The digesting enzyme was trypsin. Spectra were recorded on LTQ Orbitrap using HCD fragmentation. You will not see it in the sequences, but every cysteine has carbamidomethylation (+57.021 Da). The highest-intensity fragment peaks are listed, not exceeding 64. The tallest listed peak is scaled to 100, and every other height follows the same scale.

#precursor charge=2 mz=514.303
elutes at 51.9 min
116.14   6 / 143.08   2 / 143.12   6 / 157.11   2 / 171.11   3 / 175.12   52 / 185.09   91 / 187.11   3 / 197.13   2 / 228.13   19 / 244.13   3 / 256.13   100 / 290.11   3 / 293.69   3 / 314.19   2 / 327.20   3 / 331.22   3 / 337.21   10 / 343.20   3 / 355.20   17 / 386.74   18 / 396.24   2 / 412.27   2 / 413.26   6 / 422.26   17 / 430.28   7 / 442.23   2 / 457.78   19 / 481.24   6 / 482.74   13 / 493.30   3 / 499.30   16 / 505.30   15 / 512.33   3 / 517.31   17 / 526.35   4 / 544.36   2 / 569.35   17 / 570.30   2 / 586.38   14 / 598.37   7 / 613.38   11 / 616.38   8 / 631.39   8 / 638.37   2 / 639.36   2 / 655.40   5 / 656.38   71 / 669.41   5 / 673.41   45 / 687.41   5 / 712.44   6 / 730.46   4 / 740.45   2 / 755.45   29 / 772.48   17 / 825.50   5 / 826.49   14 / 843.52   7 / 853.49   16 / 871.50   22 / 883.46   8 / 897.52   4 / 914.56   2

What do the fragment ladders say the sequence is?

The precursor at m/z 514.303 with charge 2+ has a neutral mass of 1026.591 Da.

Series: y; read from: C-terminus; start: water plus a proton (19.018):
y1 175.12: +156.10 = R
y2 331.22: +156.10 = R
y(n) 586.38: +255.16 = possibly R + V
y(n) 673.41: +87.03 = S
y(n) 772.48: +99.07 = V
y(n) 843.52: +71.04 = A
y(n) 914.56: +71.04 = A
Interval from the last y ion to the full peptide (MH+): 113.04 = A with the terminal +42.01

Starting from a proton (1.007), the b series reads from the N-terminus:
b2 185.09: +184.08 = possibly P + S
b3 256.13: +71.04 = A
b4 355.20: +99.07 = V
b5 442.23: +87.03 = S
b(n) 853.49: +411.26 = a gap, left open
Mass difference, last b ion to MH+ minus H2O: 156.10 = R

That gives (+42.01)-AAAVS(255.16 Da)RR; these steps do not settle the rest.

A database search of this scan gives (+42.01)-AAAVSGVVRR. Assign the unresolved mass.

The gap of 255.16 is GVV, calculated 255.158.
The peptide's calculated mass is 1026.593 Da.

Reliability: confident
Interpreted peaks: {"int. AA": 143.08, "int. AV-28": 143.12, "y1-18": 157.11, "int. AV": 171.11, "y1": 175.12, "b2": 185.09, "int. VS": 187.11, "a3": 228.13, "int. VSG": 244.13, "b3": 256.13, "y5^2": 293.69, "y2-17": 314.19, "a4": 327.20, "y2": 331.22, "y6^2": 337.21, "int. VSGV": 343.20, "b4": 355.20, "y7^2": 386.74, "int. GVVR": 412.27, "y3-17": 413.26, "y8^2": 422.26, "b5": 442.23, "y9^2": 457.78, "b6-18": 481.24, "p-18^2": 505.30, "y4-17": 512.33, "y5-17": 569.35, "y5": 586.38, "y6-18": 655.40, "y6-17": 656.38, "y6": 673.41, "y7-17": 755.45, "y7": 772.48, "a9": 825.50, "y8-17": 826.49, "y8": 843.52, "b9": 853.49, "y9-17": 897.52, "y9": 914.56}